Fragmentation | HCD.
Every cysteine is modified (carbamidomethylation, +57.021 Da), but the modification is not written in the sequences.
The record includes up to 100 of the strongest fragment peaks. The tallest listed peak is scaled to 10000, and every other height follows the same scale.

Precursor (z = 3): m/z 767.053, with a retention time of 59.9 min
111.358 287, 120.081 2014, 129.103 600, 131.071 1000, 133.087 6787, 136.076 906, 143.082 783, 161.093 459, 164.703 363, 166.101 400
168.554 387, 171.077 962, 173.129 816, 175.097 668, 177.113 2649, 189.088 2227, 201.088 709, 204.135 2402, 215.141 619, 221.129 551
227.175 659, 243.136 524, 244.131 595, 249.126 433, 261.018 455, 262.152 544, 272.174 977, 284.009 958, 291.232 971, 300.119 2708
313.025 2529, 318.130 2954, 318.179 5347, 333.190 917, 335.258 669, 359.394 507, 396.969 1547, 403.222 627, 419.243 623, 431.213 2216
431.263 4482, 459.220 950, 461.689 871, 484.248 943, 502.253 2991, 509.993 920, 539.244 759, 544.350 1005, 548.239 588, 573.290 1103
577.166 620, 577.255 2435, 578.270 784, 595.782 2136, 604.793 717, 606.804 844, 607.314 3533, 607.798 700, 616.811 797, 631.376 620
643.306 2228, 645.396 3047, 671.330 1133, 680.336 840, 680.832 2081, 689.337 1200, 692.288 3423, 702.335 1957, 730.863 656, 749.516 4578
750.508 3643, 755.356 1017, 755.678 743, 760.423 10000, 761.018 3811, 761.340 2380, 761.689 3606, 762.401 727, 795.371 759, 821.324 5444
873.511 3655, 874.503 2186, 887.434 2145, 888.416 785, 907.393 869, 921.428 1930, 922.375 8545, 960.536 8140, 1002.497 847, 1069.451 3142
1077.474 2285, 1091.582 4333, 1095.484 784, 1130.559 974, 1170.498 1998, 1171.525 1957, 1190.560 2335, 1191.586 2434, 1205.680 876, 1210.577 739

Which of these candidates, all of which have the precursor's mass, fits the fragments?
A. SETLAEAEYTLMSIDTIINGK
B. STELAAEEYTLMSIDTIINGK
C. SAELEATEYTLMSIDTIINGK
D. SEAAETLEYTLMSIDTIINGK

B.

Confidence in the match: secure, 99%
Interpreted peaks: y7 = 760.423, y9 = 960.536, y3 = 318.179, y4 = 431.263, y10 = 1091.582, y8 = 873.511, y6 = 645.396, b5 = 502.253, b3 = 318.130, b3-18 = 300.119, y2 = 204.135, b11-18 = 1190.560, b10-18 = 1077.474, b2 = 189.088, b4 = 431.213, b7 = 702.335, b6 = 573.290, y5 = 544.350, b2-18 = 171.077, immonium Y = 136.076, b10 = 1095.484, a4 = 403.222, y1-18 = 129.103, a2 = 161.093